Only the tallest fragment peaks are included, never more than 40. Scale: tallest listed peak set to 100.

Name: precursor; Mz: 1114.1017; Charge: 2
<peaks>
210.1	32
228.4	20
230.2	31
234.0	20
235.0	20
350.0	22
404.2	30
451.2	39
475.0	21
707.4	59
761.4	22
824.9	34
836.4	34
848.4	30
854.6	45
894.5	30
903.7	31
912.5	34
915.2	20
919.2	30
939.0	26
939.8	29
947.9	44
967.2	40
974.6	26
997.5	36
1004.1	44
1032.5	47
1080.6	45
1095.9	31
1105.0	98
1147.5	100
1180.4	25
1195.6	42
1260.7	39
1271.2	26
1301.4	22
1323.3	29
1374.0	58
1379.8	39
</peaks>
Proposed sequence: SFDTKKFLIDLASGGTAAAVSK, probability 99%
Modifications: none
Elemental formula: C100H163N25O32
Error: -0.3 ppm
Intensity explained: 58%
Bond coverage: 12 of 21
Measured neutral mass: 2226.189 Da
Fragment assignments:
1147.5 y13
1105.0 parent-H2O++
707.4 b6
1032.5 y12
854.6 b7
1080.6 b9
1195.6 b10
451.2 b4
1260.7 y14
1379.8 b12
997.5 y20++ or b20++
836.4 b7-H2O
824.9 y17++
912.5 b18++
848.4 y10
404.2 y4
939.8 y19++
350.0 b3
761.4 y9
234.0 y2

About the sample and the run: Source organism: Caenorhabditis elegans. The sample: strain: N2; genotype: wild type; material: whole worms; time: young adult; extract: amyloid enrichment (water-recovered, NaCl-precipitated insoluble fraction). Protein digestion was performed with trypsin. Which instrument and fragmentation? Orbitrap Fusion Lumos and HCD. Fragment tolerance: 0.5 m/z.